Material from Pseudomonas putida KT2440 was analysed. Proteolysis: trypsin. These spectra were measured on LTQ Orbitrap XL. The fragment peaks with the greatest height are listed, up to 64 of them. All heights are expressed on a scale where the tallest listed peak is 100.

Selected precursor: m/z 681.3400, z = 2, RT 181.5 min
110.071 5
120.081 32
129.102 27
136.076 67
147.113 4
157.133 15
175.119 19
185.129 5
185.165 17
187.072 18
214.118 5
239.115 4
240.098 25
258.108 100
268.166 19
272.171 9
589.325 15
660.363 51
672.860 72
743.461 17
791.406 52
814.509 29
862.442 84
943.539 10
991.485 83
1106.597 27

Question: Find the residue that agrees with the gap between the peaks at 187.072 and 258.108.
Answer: It works out to 71.036, which fits alanine (A) (residue mass 71.037).

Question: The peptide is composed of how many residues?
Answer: It has 13 residues.

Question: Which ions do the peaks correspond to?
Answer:
157.133	int AL-28
175.119	y1
185.129	int AL
187.072	b2
240.098	b3-18
258.108	b3
589.325	y5
660.363	y6
791.406	y7
862.442	y8
991.485	y9

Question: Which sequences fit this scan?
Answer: ADALEAMAEITAR (99%)

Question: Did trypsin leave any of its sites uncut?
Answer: The peptide contains none.